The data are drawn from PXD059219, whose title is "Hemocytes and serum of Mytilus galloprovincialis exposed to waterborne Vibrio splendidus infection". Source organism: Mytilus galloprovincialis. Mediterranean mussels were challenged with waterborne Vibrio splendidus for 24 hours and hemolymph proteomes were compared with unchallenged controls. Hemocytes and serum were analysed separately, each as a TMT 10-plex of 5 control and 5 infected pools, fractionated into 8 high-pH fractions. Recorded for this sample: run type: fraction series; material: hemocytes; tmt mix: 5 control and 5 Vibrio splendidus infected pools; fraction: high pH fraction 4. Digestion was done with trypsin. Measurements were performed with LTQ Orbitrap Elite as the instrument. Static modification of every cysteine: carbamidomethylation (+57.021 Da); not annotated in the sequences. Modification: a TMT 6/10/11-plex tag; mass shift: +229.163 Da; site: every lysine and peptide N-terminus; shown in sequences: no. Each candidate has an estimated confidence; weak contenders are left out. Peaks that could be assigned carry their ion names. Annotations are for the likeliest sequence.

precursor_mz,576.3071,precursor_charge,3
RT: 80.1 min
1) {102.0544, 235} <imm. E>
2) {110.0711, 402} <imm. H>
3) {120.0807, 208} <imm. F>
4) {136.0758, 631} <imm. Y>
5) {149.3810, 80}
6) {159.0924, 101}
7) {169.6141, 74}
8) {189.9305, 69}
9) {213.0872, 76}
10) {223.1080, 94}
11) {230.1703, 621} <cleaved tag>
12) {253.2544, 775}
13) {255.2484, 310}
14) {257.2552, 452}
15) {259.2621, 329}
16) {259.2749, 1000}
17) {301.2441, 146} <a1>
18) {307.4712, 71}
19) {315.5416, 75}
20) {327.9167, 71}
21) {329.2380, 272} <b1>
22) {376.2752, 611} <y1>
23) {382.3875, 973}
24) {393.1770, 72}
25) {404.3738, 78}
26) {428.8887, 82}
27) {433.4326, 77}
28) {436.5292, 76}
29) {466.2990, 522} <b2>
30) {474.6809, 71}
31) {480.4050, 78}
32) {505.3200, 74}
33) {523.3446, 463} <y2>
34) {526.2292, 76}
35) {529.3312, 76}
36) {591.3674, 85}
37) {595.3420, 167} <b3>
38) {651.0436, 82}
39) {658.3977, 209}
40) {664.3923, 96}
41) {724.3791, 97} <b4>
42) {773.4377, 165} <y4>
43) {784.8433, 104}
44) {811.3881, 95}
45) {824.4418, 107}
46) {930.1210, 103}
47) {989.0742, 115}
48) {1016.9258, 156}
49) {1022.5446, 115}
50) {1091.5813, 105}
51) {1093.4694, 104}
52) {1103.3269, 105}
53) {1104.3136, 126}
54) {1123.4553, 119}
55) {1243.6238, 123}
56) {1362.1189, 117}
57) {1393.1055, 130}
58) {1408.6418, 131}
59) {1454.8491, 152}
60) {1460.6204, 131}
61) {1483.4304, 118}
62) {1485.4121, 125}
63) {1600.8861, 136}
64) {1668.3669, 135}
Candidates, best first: {"VHEETESYFK": 0.99}
Molecular formula: C73[13C]8H121N15[15N]2O24 | Theoretical neutral mass: 1725.8979 Da | Explained intensity: 35% | Protein: Alpha/beta hydrolase fold-3 domain-containing protein (MGAL_10B028443, A0A8B6FEK5) | Residues: 14-23 | Organism: Mytilus galloprovincialis | Neutral mass: 1725.899 Da | Stretches of unproven order: T5-E6, S7-Y8